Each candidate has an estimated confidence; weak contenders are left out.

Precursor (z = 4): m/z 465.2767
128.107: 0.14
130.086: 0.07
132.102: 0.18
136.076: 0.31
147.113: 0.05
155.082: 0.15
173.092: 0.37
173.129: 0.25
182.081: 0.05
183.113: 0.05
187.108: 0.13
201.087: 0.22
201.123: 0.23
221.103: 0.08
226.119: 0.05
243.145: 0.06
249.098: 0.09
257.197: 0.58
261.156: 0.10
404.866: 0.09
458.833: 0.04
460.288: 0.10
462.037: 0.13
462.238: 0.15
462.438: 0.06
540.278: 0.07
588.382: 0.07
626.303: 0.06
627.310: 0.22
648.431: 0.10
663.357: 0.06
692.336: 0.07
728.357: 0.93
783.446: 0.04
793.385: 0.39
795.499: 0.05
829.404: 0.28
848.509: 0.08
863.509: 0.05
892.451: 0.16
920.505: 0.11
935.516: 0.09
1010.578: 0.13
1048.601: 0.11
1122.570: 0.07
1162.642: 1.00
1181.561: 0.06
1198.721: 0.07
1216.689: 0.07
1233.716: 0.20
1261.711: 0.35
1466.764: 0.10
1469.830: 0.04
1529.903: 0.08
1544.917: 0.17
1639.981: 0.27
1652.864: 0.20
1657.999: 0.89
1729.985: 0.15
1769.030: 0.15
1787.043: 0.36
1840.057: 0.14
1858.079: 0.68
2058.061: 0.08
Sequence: AELLRHKFFQKAKNK
Chance of being right: 99%
Formula: C86H140N26O20; Share of listed intensity explained: 30%; Bond coverage: 10 of 14; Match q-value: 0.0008; Source protein: Serine/threonine-protein kinase OSR1 (OXSR1, O95747); Position in protein: 283-297; Protein's organism: Homo sapiens; Precursor neutral mass: 1857.078 Da; Order not shown by the fragments: L4-K7, F9-Q10
Marked peaks: 1657.999 y13+ | 1858.079 prec+ | 173.092 a2+ | 1787.043 y14+ | 201.087 b2+ | 1544.917 y12+ | 1769.030 y14-H2O+ | 1010.578 y8+ | 460.288 y4+ | 261.156 y2+ | 848.509 b7+ | 130.086 y1-NH3+ | 588.382 y5+ | 243.145 y2-H2O+ | 147.113 y1+ | 863.509 y7+ | 1469.830 b12+

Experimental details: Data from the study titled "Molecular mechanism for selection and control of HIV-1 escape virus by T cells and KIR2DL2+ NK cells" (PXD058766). Species in the dataset: Homo sapiens and Human immunodeficiency virus 1. The peptides under study were measured in the absence of a protease digestion step. Spectra were acquired on Q Exactive HF.